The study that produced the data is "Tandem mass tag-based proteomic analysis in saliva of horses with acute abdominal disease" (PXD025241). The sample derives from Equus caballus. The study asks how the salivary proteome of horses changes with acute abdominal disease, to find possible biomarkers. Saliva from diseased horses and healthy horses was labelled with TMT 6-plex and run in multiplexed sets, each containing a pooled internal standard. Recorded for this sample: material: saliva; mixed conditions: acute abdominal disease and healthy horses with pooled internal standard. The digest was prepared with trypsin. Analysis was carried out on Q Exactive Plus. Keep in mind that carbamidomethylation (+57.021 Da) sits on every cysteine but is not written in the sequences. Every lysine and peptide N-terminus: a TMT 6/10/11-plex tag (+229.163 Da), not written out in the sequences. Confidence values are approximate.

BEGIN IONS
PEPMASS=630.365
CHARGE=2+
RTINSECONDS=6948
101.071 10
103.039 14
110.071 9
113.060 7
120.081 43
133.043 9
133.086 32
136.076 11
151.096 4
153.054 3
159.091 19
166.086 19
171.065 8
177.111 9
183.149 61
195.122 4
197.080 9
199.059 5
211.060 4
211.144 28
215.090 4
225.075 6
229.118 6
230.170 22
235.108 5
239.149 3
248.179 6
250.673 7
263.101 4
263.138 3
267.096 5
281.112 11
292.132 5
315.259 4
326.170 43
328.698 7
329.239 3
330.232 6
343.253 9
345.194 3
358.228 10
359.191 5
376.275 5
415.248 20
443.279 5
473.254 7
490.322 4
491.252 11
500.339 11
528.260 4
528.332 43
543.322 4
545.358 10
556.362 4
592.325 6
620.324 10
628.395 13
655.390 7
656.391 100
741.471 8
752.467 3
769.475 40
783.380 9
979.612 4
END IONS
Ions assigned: 656.391: b4; 326.170: internal PLD; 120.081: F immonium; 528.332: b3; 769.475: b5; 230.170: intact tag; 415.248: b2; 166.086: y1; 628.395: a4; 500.339: a3; 491.252: y4; 281.112: y2; 101.071: Q immonium; 358.228: b1; 330.232: a1; 979.612: b7; 263.101: y2-H2O
Proposed peptide: QGIQLPLDF (near certain)
Explained intensity: 51%
Bonds covered: 7 of 8
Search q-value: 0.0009
Protein match: Parotid secretory protein (Q0PMN3)
Location: 241-249
Protein's organism: Equus caballus
Specificity: one end was not made by the enzyme
Stretches of unproven order: P6-L7